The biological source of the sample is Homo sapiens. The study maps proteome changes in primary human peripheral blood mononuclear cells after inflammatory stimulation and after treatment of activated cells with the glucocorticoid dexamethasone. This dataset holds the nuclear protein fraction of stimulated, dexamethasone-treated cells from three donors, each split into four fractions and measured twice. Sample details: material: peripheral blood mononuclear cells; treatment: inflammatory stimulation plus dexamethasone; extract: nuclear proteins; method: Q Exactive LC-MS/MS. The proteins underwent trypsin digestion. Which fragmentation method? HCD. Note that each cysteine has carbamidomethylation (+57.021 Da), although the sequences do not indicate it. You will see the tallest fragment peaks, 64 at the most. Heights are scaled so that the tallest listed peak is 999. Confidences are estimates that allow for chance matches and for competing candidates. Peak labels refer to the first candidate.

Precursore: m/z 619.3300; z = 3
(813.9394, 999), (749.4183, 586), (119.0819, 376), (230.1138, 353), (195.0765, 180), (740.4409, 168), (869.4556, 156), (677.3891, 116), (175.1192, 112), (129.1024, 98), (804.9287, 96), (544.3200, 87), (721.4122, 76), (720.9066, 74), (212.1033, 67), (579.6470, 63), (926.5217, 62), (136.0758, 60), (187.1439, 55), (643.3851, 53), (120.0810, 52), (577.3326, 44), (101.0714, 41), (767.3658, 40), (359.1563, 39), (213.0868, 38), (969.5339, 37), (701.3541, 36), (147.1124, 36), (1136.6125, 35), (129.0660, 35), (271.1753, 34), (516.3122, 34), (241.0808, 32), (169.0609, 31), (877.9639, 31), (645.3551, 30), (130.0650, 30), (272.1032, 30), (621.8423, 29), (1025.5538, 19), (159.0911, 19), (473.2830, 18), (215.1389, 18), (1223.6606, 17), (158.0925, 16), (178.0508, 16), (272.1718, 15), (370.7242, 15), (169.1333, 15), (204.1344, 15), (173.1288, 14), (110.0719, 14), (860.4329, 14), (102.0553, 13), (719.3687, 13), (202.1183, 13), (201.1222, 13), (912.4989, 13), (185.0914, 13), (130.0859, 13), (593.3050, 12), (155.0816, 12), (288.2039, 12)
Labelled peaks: 175.1192 y1; 288.2039 y2; 473.2830 y4; 544.3200 y5; 643.3851 y6; 740.4409 y7; 370.7242 y7^2; 926.5217 y8; 577.3326 y10^2; 677.3891 y12^2; 720.9066 y13^2; 749.4183 y14^2; 813.9394 y15^2; 877.9639 y16^2; 230.1138 b2; 359.1563 b3; 158.0925 y1-17; 271.1753 y2-17; 1223.6606 y11-17; 804.9287 y15-18^2; 869.4556 y16-17^2; 212.1033 b2-18; 213.0868 b2-17; 202.1183 a2; 129.0660 internal AG; 173.1288 internal SL-28; 201.1222 internal SL; 101.0714 Imm-Q; 102.0553 Imm-E; 159.0911 Imm-W; 721.4122 y13^2 13C
Likeliest peptide: TQEGSLSARWPVAGQIR
Confidence: 99%
Mods: none
Elemental formula: C80H130N26O25
Monoisotopic mass: 1854.9700 Da
Precursor mass error: -1.0 ppm